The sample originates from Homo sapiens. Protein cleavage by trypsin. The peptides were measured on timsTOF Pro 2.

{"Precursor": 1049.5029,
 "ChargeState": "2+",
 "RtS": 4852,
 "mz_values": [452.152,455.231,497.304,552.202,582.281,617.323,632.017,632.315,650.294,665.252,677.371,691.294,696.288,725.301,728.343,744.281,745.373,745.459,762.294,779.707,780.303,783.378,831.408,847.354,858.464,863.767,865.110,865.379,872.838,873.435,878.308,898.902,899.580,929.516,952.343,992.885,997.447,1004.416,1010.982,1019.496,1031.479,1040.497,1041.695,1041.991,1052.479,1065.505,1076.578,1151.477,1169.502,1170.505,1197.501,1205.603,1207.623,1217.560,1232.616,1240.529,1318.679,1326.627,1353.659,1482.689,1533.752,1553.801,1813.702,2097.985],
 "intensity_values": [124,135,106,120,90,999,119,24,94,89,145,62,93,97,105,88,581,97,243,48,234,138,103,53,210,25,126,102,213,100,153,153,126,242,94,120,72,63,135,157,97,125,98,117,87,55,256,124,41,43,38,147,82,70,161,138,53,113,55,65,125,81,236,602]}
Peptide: VTTM(+31.99)DAELEFAIQPNTTGK
Match probability: 35%
Observed mass: 2096.991 Da
What each peak is: 617.323 -> y_6; 745.373 -> y_7; 858.464 -> y_8; 929.516 -> y_9; 1076.578 -> y_10; 1205.603 -> y_11; 1318.679 -> y_12; 898.902 -> y_16^2; 780.303 -> b_7; 1169.502 -> b_10; 1240.529 -> b_11; 728.343 -> y_7-NH3; 762.294 -> b_7-H2O; 1004.416 -> b_9-H2O; 1151.477 -> b_10-H2O; 1040.497 -> precursor-H2O^2; 2097.985 -> precursor; 1170.505 -> b_10+i